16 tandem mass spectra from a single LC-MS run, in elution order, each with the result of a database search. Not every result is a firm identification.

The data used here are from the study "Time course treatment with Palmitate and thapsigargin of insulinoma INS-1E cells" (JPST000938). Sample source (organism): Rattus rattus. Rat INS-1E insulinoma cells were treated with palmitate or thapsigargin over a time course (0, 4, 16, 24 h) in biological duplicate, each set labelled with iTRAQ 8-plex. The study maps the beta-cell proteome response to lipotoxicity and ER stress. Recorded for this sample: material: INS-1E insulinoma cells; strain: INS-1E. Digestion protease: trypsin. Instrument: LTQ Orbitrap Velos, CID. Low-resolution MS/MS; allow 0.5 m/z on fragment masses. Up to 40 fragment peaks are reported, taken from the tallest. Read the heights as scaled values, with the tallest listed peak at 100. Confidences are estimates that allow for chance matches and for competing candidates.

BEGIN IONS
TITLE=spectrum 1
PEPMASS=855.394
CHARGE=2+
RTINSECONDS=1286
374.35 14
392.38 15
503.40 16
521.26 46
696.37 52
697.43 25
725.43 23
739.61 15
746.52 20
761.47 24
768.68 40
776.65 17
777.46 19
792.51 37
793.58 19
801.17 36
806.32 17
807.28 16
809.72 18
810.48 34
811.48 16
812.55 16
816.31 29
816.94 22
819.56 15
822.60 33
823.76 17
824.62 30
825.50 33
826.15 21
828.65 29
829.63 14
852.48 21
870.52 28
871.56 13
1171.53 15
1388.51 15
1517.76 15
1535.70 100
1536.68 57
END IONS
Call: [+304.2054]-SEGFDTYRC[+57.0215]DR (0.98)
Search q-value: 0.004
Protein match: Proliferating cell nuclear antigen (Pcna, P04961)
Position in protein: 54-64
Residues whose order the peaks leave open: G3-F4, T6-D10
Annotated peaks: 392.38 b1, 503.40 b2-H2O, 521.26 b2, 725.43 b4, 768.68 b10(2+), 852.48 y6-H2O, 870.52 y6, 871.56 y6+i, 1171.53 y9-H2O, 1517.76 b10-H2O, 1535.70 b10, 1536.68 b10+i

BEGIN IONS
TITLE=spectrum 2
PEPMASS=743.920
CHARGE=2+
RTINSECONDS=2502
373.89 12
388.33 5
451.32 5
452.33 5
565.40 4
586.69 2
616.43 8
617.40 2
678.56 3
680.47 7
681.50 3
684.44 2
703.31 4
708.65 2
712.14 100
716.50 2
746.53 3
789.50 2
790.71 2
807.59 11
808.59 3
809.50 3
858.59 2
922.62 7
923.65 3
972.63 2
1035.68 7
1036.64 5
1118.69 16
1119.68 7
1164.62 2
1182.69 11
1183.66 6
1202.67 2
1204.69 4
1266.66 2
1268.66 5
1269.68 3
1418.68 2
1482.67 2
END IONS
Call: [+304.2054]-M[+15.9949]IDELNK[+304.2054] (0.95)
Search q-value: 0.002
Protein match: Phosphatase and actin regulator 1 (Phactr1, P62024)
Position in protein: 312-318
Residues whose order the peaks leave open: I2-D3, L5-N6
Annotated peaks: 451.32 y1, 452.33 b1, 678.56 y3, 680.47 b3, 681.50 b3+i, 789.50 y4-H2O, 807.59 y4, 808.59 y4+i, 809.50 b4, 1035.68 y6, 1036.64 b6

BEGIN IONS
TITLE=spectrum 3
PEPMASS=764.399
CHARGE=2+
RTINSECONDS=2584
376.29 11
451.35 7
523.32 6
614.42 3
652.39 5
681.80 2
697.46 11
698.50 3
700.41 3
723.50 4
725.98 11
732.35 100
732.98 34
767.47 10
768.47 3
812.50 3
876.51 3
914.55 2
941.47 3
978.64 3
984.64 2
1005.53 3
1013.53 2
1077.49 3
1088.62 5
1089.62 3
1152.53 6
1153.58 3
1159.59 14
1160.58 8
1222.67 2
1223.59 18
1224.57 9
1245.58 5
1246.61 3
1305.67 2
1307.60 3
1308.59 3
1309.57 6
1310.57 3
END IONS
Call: [+304.2054]-AFEDM[+15.9949]YK[+304.2054] (0.90)
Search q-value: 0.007
Protein match: Tudor domain-containing protein 7 (Tdrd7, Q9R1R4)
Position in protein: 379-385
Residues whose order the peaks leave open: none
Annotated peaks: 376.29 b1, 451.35 y1, 523.32 b2, 614.42 y2, 652.39 b3, 767.47 b4, 768.47 b4+i, 876.51 y4, 914.55 b5, 1005.53 y5, 1077.49 b6, 1152.53 y6, 1153.58 y6+i

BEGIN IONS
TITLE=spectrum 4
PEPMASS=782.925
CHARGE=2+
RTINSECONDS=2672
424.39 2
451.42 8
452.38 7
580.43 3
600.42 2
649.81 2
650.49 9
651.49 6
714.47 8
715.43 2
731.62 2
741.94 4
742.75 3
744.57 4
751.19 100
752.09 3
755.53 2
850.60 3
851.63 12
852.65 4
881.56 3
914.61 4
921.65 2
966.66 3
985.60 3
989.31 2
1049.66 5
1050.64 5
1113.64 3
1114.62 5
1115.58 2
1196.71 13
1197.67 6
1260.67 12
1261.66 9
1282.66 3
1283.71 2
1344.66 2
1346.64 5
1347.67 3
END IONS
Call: [+304.2054]-FM[+15.9949]DTVAEK[+304.2054] (0.99)
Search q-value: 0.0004
Residues whose order the peaks leave open: T4-V5
Annotated peaks: 424.39 a1, 451.42 y1, 452.38 b1, 580.43 y2, 651.49 y3, 714.47 b3, 715.43 b3+i, 851.63 y5, 852.65 y5+i, 914.61 b5, 966.66 y6, 985.60 b6, 1113.64 y7, 1114.62 b7, 1115.58 b7+i

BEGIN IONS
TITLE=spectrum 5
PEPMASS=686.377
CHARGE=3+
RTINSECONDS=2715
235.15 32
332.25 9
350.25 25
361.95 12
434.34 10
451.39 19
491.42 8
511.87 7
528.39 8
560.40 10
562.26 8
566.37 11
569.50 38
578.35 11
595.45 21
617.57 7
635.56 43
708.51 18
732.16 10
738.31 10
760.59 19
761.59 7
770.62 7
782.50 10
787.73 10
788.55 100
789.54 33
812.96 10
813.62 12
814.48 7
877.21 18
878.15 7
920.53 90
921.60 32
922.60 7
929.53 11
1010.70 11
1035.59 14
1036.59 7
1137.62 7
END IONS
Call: [+304.2054]-EGSPIPHDPDLGSK[+304.2054] (0.99)
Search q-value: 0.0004
Residues whose order the peaks leave open: P4-I5, P6-H7, P9-D10
Annotated peaks: 434.34 b1, 451.39 y1, 491.42 b2, 511.87 b7(2+), 560.40 b8-H2O(2+) or b3-H2O, 569.50 b8(2+), 578.35 b3, 595.45 y3, 635.56 y9(2+), 708.51 y4, 732.16 b11(2+), 760.59 b12(2+), 770.62 b5-H2O, 788.55 b5, 789.54 b5+i, 920.53 y6, 921.60 y6+i, 1035.59 y7, 1036.59 y7+i, 1137.62 b8

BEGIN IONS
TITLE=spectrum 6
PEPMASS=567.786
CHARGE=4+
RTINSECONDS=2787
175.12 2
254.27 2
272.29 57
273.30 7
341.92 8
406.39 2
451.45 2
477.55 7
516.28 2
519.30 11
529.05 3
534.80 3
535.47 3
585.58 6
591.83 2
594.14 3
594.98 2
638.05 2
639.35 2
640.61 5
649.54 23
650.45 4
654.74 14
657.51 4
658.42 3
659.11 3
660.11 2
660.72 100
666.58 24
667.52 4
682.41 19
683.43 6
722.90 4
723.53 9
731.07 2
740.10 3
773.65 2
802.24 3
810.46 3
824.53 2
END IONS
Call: [+304.2054]-TLFGTM[+15.9949]DTQPPRSEDPR (0.99)
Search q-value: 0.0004
Protein match: Solute carrier family 35 member G2 (Slc35g2, Q5M7A3)
Position in protein: 67-83
Residues whose order the peaks leave open: M6-Q9, P10-S13, E14-D15
Annotated peaks: 175.12 y1, 272.29 y2, 406.39 b1, 477.55 y8(2+), 516.28 y4, 519.30 b2, 649.54 y11(2+) or b9-H2O(2+), 666.58 b3, 667.52 b3+i, 722.90 y12(2+), 723.53 b4, 802.24 y14(2+), 824.53 b5

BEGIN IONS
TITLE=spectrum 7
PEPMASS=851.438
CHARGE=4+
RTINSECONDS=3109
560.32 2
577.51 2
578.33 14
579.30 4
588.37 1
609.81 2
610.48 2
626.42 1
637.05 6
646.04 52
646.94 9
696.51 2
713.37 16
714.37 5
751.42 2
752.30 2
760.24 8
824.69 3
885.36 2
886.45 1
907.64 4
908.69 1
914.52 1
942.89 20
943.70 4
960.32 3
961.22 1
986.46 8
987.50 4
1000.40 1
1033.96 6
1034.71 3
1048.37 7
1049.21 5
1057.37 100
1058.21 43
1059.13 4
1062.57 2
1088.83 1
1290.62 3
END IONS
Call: [+304.2054]-TGDSPAGREDPPAAEEQRGAAQPSLPQLPR (0.90)
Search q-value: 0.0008
Protein match: Proline rich transmembrane protein 1B (Prrt1b, M0RCN8)
Position in protein: 31-60
Residues whose order the peaks leave open: T1-D3, S4-D10, A13-E15, Q17-Q22, P23-L25, P26-R30
Annotated peaks: 578.33 b3, 579.30 b3+i, 610.48 y5, 646.04 b10(2+), 760.24 y14(2+), 824.69 y15(2+), 907.64 y8, 908.69 y8+i, 942.89 b16(2+) or y27(3+), 960.32 y18(2+), 1057.37 y20(2+), 1290.62 b10

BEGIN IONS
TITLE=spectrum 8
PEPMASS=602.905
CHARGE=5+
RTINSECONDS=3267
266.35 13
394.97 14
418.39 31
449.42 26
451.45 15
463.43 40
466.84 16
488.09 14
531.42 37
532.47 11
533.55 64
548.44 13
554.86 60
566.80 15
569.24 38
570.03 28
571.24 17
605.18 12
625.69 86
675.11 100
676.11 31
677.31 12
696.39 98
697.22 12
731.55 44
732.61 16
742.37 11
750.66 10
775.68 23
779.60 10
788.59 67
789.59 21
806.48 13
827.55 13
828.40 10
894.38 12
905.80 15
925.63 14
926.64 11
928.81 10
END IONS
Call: [+304.2054]-LLAEGHPDPDAELQRM[+15.9949]EQEAERR (0.99)
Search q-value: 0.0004
Residues whose order the peaks leave open: L2-G5, P7-D8, P9-D10, A11-E12, Q14-E21
Annotated peaks: 266.35 y4(2+) or b2(2+), 394.97 y6(2+) or b5(2+), 418.39 b1, 463.43 b6(2+), 488.09 y11(3+), 531.42 y4 or b2, 554.86 y13(3+), 625.69 y15(3+), 675.11 y10(2+), 696.39 y17(3+), 731.55 b4 or y11(2+), 775.68 b12(2+), 788.59 b5, 789.59 b5+i, 827.55 y21(3+) or b19(3+), 894.38 b21(3+), 925.63 b6

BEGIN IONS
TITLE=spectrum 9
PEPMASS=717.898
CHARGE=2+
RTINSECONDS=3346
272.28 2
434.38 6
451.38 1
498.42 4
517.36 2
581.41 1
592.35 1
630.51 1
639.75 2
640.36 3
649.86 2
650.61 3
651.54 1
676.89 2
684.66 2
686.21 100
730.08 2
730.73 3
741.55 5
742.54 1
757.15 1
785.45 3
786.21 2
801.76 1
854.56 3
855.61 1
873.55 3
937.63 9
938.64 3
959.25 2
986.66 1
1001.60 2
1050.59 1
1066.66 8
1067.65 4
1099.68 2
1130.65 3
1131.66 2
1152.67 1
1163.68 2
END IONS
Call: [+304.2054]-EM[+15.9949]LGGEIIPR (0.90)
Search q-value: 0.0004
Protein match: DNA damage-binding protein 1 (Ddb1, Q9ESW0)
Position in protein: 580-589
Residues whose order the peaks leave open: G4-E6, P9-R10
Annotated peaks: 272.28 y2, 434.38 b1, 498.42 y4, 741.55 y7, 742.54 y7+i, 854.56 y8, 855.61 y8+i, 937.63 b6, 938.64 b6+i, 1001.60 y9, 1163.68 b8

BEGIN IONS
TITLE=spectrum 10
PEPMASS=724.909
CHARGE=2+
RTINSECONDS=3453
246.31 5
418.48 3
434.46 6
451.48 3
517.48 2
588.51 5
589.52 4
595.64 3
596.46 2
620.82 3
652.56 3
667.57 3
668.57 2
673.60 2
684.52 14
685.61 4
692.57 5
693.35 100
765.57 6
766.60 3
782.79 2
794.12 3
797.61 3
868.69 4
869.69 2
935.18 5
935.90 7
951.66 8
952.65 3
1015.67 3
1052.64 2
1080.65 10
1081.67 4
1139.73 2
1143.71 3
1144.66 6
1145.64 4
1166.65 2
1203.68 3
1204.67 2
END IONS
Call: [+304.2054]-EM[+15.9949]AIPVLEAR (0.90)
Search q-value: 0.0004
Protein match: Delta-1-pyrroline-5-carboxylate synthase (Aldh18a1, A0A8I6AAN3)
Position in protein: 150-159
Residues whose order the peaks leave open: P5-E8, A9-R10
Annotated peaks: 246.31 y2, 434.46 b1, 652.56 b3, 667.57 y6-NH3, 668.57 y6-NH3+i, 684.52 y6, 685.61 y6+i, 765.57 b4, 766.60 b4+i, 797.61 y7, 868.69 y8, 869.69 y8+i, 1015.67 y9, 1203.68 b8, 1204.67 b8+i

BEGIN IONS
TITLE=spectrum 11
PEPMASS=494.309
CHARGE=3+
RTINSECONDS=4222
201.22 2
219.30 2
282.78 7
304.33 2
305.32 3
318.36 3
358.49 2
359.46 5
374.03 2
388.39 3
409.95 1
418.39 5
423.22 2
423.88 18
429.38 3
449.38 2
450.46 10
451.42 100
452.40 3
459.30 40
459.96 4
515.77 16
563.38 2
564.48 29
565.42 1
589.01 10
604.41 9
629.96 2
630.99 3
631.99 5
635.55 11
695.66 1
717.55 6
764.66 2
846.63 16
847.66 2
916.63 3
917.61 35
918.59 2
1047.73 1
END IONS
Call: [+304.2054]-IADIEALK[+304.2054] (0.65); [+304.2054]-LADLEALK[+304.2054] (0.35)
The sequence fits with Ile and with Leu.
Annotated peaks, assuming the first: 282.78 y2(2+), 318.36 y3(2+), 359.46 b4(2+), 418.39 b1, 423.88 b5(2+), 450.46 b6-H2O(2+), 451.42 y1, 452.40 y1+i, 459.30 b6(2+), 515.77 b7(2+), 564.48 y2, 565.42 y2+i, 604.41 b3, 635.55 y3, 717.55 b4, 764.66 y4, 846.63 b5, 847.66 b5+i, 917.61 b6, 918.59 b6+i

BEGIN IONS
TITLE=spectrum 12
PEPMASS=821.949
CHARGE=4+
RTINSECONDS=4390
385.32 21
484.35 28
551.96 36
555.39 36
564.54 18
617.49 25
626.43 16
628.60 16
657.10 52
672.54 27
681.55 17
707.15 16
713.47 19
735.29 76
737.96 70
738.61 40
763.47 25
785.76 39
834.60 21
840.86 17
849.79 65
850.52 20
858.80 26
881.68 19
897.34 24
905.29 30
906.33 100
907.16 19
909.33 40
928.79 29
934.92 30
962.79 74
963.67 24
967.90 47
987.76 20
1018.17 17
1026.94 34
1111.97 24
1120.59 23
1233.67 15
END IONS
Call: [+304.2054]-SELEAQTGLQILQTGVGQREESAAVLPR (0.99)
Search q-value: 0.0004
Protein match: Receptor-type tyrosine-protein phosphatase-like N (Ptprn, Q63259)
Position in protein: 543-570
Residues whose order the peaks leave open: S1-E4, Q6-T7, G15-V16, R19-E21, L26-R28
Annotated peaks: 385.32 y3, 484.35 y4, 555.39 y5, 564.54 y10(2+), 617.49 b9(2+), 626.43 y6, 628.60 y11(2+), 657.10 y12(2+), 681.55 b10(2+), 713.47 y7, 735.29 y14(2+), 737.96 b11(2+), 763.47 b4, 785.76 y15(2+), 834.60 b5, 849.79 y16(2+), 906.33 y17(2+), 909.33 b14(2+), 962.79 y18(2+), 1026.94 y19(2+), 1111.97 y21(2+), 1120.59 b8, 1233.67 b9

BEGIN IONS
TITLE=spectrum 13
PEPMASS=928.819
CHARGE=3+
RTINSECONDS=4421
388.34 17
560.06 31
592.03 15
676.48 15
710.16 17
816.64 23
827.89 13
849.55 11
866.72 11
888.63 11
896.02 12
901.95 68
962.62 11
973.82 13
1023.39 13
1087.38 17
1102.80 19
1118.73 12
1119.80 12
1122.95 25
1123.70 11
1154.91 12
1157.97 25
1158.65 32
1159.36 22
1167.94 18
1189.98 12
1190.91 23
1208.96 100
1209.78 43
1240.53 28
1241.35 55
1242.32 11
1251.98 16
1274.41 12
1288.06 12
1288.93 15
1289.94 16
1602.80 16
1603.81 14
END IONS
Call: [+304.2054]-TAAQVTLLAEQGDRLYGLEM[+15.9949]ER (0.90)
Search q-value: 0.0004
Protein match: Kinesin-like protein KIFC1 (Kifc1, Q5XI63)
Position in protein: 296-317
Residues whose order the peaks leave open: A3-Q4, T6-L8, A9-D13, R14-E19, E21-R22
Annotated peaks: 388.34 b5(2+), 592.03 y9(2+), 676.48 b4, 1102.80 b8, 1154.91 y20(2+), 1158.65 b19-H2O(2+), 1167.94 b19(2+), 1189.98 y21(2+), 1241.35 b20(2+), 1602.80 b13, 1603.81 b13+i

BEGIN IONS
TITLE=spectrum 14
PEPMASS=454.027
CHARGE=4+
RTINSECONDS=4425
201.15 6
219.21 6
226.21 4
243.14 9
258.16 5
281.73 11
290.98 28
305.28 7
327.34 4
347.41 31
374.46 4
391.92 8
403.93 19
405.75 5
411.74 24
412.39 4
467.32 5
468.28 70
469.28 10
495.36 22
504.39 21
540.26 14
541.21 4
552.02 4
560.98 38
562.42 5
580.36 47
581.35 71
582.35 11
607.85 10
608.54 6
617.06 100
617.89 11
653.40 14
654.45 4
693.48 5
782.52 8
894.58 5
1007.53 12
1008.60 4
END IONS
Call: [+304.2054]-YLPDTLLLEK[+304.2054] (0.99)
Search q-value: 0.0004
Protein match: Catechol O-methyltransferase (Comt, P22734)
Position in protein: 190-199
Residues whose order the peaks leave open: P3-T5
Annotated peaks: 226.21 y1(2+), 290.98 y2(2+), 347.41 y3(2+), 403.93 y4(2+), 468.28 b1, 469.28 b1+i, 495.36 b6-H2O(2+), 504.39 b6(2+), 552.02 b7-H2O(2+), 560.98 b7(2+), 562.42 y2-H2O, 580.36 y2, 581.35 b2, 582.35 b2+i, 607.85 y8-H2O(2+), 617.06 y8(2+), 693.48 y3, 894.58 b5, 1007.53 b6, 1008.60 b6+i

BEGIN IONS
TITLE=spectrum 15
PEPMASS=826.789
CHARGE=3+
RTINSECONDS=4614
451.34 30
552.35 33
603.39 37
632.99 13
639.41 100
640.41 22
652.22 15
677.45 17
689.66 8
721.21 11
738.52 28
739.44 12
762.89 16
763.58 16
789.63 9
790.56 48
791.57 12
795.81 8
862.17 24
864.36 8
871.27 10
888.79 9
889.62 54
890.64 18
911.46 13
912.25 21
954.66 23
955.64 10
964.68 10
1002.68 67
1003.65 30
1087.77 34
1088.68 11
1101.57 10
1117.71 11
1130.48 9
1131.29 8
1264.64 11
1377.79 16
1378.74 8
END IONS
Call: [+304.2054]-TGTIIVIDM[+15.9949]LM[+15.9949]ESVSTK[+304.2054] (0.99)
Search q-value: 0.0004
Residues whose order the peaks leave open: T1-I4, E12-S13
Annotated peaks: 451.34 y1, 552.35 y2, 632.99 b9(2+), 639.41 y3, 640.41 y3+i, 677.45 b4, 689.66 b10(2+), 738.52 y4, 739.44 y4+i, 762.89 b11(2+), 790.56 b5, 791.57 b5+i, 795.81 y11(2+), 862.17 b13-H2O(2+), 871.27 b13(2+), 889.62 b6, 890.64 b6+i, 954.66 y6, 955.64 y6+i, 1002.68 b7, 1003.65 b7+i, 1101.57 y7, 1117.71 b8, 1264.64 b9, 1377.79 b10, 1378.74 b10+i

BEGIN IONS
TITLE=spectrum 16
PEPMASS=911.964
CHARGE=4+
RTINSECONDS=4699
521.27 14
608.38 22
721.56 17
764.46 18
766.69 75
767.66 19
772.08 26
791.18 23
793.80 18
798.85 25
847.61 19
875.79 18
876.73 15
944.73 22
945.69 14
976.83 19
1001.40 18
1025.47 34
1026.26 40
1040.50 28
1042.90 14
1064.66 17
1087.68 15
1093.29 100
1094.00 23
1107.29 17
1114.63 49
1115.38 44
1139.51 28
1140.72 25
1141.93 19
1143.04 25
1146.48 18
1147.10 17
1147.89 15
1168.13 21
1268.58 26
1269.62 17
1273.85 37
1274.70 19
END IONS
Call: [+304.2054]-SENEEFVEVGRLGPSDYFGEIALLM[+15.9949]NRPR (0.90)
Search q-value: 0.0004
Residues whose order the peaks leave open: S1-E2, N3-E4, E5-F6, V7-E8, V9-R11, G13-D16, F18-E20, I21-R29
Annotated peaks: 521.27 b2, 764.46 b4, 791.18 b11(2+), 847.61 b12(2+) or y14-NH3(2+), 976.83 y17(2+), 1025.47 b16(2+), 1040.50 b6, 1107.29 b17(2+), 1139.51 b7 or y20(2+), 1268.58 b8, 1269.62 b8+i, 1273.85 b20(2+)